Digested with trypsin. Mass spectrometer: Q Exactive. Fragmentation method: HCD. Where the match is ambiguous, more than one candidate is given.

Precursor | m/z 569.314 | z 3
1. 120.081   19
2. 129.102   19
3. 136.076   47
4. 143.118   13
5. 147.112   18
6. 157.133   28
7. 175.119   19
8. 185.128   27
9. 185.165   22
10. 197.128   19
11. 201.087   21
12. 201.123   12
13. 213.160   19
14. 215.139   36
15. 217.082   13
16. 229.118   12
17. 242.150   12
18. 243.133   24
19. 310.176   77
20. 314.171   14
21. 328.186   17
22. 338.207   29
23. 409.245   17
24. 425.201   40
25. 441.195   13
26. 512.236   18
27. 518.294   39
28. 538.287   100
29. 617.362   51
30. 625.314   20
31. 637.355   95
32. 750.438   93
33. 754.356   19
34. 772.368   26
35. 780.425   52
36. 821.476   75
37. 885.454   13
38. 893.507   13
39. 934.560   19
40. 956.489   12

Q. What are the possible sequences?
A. ELLAESELALVLDYK (prob. 0.99)

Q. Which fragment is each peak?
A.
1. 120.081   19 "unknown"
2. 129.102   19 "y1-H2O"
3. 136.076   47 "imm. Y"
4. 143.118   13 "unknown"
5. 147.112   18 "y1"
6. 157.133   28 "int LA-CO"
7. 175.119   19 "unknown"
8. 185.128   27 "int LA"
9. 185.165   22 "int LV-CO"
10. 197.128   19 "unknown"
11. 201.087   21 "int AE"
12. 201.123   12 "int LD-CO"
13. 213.160   19 "int LV"
14. 215.139   36 "a2"
15. 217.082   13 "int ES"
16. 229.118   12 "int LD"
17. 242.150   12 "unknown"
18. 243.133   24 "b2"
19. 310.176   77 "y2"
20. 314.171   14 "int LAE"
21. 328.186   17 "int VLD"
22. 338.207   29 "b3-H2O"
23. 409.245   17 "b4-H2O"
24. 425.201   40 "y3"
25. 441.195   13 "unknown"
26. 512.236   18 "unknown"
27. 518.294   39 "unknown"
28. 538.287   100 "y4"
29. 617.362   51 "unknown"
30. 625.314   20 "b6-H2O"
31. 637.355   95 "y5"
32. 750.438   93 "y6"
33. 754.356   19 "b7-H2O"
34. 772.368   26 "b7"
35. 780.425   52 "y14-NH3^2+"
36. 821.476   75 "y7"
37. 885.454   13 "b8"
38. 893.507   13 "unknown"
39. 934.560   19 "y8"
40. 956.489   12 "b9"

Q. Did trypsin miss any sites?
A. None present.

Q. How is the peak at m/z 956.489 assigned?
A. Ion: b9. m/z: 956.489. Corresponds to the first 9 residues (ELLAESELA), charge 1+.

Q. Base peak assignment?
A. Ion: y4. m/z: 538.287. Corresponds to the last 4 residues (LDYK), charge 1+.